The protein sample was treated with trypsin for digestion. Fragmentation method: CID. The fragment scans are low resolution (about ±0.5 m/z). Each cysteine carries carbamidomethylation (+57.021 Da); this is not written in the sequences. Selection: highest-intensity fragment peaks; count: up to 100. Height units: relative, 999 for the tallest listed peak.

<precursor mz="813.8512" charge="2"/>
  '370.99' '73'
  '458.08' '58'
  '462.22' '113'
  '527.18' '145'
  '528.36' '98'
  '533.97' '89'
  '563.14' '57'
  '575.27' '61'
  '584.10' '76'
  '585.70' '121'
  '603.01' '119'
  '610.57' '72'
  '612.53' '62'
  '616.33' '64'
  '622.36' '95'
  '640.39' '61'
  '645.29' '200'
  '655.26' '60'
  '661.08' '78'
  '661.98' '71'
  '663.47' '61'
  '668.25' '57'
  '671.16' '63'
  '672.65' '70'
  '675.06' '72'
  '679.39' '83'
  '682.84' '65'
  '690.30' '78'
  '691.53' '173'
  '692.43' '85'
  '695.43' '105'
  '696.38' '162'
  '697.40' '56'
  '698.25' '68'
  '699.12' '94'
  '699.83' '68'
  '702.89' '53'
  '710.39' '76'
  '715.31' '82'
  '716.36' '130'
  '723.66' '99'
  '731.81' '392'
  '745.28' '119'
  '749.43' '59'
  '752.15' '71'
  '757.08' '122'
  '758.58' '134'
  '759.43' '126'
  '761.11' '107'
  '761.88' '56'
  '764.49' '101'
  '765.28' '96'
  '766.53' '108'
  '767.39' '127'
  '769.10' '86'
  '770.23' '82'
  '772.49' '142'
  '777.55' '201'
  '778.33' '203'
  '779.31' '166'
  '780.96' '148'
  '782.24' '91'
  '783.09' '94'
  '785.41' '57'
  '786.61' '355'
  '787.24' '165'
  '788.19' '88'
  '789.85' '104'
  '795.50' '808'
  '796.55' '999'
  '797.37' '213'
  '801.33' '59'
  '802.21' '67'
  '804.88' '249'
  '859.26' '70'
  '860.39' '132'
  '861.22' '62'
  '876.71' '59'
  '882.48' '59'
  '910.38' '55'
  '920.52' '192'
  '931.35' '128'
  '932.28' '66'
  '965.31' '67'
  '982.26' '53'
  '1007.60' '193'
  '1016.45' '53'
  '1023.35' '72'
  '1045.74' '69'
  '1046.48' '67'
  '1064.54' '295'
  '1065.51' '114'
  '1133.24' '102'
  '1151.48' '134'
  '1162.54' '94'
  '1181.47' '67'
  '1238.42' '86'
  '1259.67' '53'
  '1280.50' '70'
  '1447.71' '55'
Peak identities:
* 462.22 = y4
* 575.27 = y5
* 920.52 = y8
* 1007.60 = y9
* 1064.54 = y10
* 1151.48 = y11
* 1238.42 = y12
* 749.43 = y15^2
* 563.14 = b6
* 1280.50 = b13
* 1046.48 = y10-H2O
* 458.08 = b5-H2O
* 804.88 = precursor-H2O^2
* 1065.51 = y10 13C
Assignment: EDSGSSGSTEDLDLSK
Probability: 99%
Mods: none | Molecular formula: C63H103N17O33 | Precursor mass error: -1.6 ppm | Share of listed intensity explained: 15% | Bond coverage: 9 of 15